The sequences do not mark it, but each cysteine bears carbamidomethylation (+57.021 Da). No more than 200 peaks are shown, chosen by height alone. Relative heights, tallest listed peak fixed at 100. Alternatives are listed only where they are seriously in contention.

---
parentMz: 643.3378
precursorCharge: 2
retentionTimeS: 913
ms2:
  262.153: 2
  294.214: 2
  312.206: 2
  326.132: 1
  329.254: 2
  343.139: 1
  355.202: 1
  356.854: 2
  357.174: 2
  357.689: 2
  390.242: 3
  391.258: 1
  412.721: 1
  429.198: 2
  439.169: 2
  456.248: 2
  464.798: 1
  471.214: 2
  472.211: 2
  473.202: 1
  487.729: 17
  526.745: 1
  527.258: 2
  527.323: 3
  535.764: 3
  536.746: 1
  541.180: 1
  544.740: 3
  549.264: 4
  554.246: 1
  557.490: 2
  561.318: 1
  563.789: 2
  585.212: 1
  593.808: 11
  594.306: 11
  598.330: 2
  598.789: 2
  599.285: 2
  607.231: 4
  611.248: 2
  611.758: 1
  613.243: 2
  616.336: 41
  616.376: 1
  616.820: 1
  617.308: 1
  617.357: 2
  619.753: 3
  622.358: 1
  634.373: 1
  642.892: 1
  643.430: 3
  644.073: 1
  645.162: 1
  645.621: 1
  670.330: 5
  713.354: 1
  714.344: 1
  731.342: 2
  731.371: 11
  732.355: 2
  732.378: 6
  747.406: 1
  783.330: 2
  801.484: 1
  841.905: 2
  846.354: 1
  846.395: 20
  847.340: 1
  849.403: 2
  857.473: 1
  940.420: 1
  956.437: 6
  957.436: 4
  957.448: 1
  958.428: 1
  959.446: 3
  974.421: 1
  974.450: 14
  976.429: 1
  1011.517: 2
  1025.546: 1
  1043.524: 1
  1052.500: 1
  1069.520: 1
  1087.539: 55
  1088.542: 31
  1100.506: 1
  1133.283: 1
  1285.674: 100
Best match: VVLQDDPEKSR (very high, 99%)
Molecular formula: C54H92N16O20
Precursor mass error: -4.9 ppm
Bonds covered: 8 of 10
Source protein: Beta-lactamase family protein (CCNA_03294, A0A0H3CB89)
Residues: 248-258
Taxon: Caulobacter vibrioides
Observed mass: 1284.661 Da
Order not fixed by the main ion series: P7-E8, S10-R11
Fragment ions: 262.153 y2, 294.214 b3-18, 357.174 int LQD, 390.242 y3, 456.248 int VLQD, 487.729 y8^2, 535.764 y9-17^2, 593.808 y10^2, 594.306 y10^2 M+1, 598.330 y5-18, 616.336 y5, 670.330 b6, 713.354 y6-18, 714.344 y6-17, 731.371 y6, 732.378 y6 M+1, 846.395 y7, 956.437 y8-18, 957.436 y8-18 M+1, 957.448 y8-18 M+1, 974.450 y8, 1069.520 y9-18, 1087.539 y9, 1088.542 y9 M+1, 1285.674 prec

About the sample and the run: organism=Caulobacter vibrioides NA1000. Conditions of this sample: strain: NA1000; medium: PYE. The protease used was trypsin. Spectra from timsTOF Pro.